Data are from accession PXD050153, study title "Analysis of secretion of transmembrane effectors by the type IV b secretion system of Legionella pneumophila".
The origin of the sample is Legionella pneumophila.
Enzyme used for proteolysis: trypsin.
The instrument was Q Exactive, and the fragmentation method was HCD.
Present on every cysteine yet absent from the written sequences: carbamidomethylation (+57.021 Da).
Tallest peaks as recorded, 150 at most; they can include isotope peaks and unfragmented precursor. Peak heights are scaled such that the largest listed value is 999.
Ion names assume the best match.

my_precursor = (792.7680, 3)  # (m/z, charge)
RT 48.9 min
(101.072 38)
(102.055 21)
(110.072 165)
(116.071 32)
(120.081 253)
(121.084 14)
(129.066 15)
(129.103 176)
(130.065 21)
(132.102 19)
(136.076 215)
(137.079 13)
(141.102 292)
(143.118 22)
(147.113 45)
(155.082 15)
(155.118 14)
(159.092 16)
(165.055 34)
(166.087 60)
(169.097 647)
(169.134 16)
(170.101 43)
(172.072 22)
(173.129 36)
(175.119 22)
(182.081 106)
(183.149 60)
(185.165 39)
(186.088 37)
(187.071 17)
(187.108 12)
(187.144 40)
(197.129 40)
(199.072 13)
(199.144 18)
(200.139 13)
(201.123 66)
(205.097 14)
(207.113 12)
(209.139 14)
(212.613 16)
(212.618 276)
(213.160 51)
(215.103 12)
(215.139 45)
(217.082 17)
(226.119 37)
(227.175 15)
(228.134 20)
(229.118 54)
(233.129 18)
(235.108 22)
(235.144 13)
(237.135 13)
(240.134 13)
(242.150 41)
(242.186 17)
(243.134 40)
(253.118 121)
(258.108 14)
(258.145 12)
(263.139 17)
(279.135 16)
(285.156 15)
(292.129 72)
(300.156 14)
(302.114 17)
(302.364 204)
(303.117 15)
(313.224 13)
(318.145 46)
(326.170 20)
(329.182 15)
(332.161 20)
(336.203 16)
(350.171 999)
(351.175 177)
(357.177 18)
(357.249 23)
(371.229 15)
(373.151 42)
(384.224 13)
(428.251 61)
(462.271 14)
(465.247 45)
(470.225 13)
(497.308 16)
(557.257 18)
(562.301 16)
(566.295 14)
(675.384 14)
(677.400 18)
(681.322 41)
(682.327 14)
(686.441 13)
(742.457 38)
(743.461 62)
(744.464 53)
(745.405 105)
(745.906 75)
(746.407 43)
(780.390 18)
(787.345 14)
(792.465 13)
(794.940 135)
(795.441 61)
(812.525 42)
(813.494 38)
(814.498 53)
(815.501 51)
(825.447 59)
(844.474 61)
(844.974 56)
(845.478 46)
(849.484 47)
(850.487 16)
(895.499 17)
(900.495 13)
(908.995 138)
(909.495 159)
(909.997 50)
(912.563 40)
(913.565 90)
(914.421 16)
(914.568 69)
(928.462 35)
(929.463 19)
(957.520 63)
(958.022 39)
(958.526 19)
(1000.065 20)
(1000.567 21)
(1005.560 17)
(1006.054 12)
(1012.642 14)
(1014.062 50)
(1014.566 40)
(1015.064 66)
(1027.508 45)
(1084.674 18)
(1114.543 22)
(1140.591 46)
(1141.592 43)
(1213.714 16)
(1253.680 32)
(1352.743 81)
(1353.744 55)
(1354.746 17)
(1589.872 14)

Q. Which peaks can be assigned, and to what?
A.
m/z 102.055: Imm-E
m/z 110.072: Imm-H
m/z 136.076: Imm-Y
m/z 137.079: Imm-Y iso1
m/z 182.081: y1
m/z 235.108: y2-18
m/z 242.186: b2
m/z 253.118: y2
m/z 300.156: int(IAD)
m/z 313.224: b3
m/z 326.170: int(VEP)
m/z 332.161: y3-18
m/z 336.203: int(VHV)
m/z 350.171: y3
m/z 351.175: y3 iso1
m/z 357.177: int(GADL)
m/z 428.251: b4
m/z 465.247: int(HVVE)
m/z 745.405: b14^2+
m/z 745.906: b14^2+ iso1
m/z 746.407: b14^2+ iso2
m/z 794.940: b15^2+
m/z 795.441: b15^2+ iso1
m/z 844.474: b16^2+
m/z 844.974: b16^2+ iso1
m/z 845.478: b16^2+ iso2
m/z 908.995: b17^2+
m/z 909.495: b17^2+ iso1
m/z 909.997: b17^2+ iso2
m/z 914.421: b9
m/z 957.520: b18^2+
m/z 958.022: b18^2+ iso1
m/z 958.526: b18^2+ iso2
m/z 1014.062: b19^2+
m/z 1014.566: b19^2+ iso1
m/z 1015.064: b19^2+ iso2
m/z 1027.508: b10
m/z 1140.591: b11
m/z 1141.592: b11 iso1
m/z 1253.680: b12
m/z 1352.743: b13
m/z 1353.744: b13 iso1
m/z 1354.746: b13 iso2

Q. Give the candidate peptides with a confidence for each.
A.
1. KIADENGADLILVHVVEPIPAY (99%)

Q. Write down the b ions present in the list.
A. b2, b3, b4, b9, b10, b11, b12, b13, b14, b15, b16, b17, b18 and b19.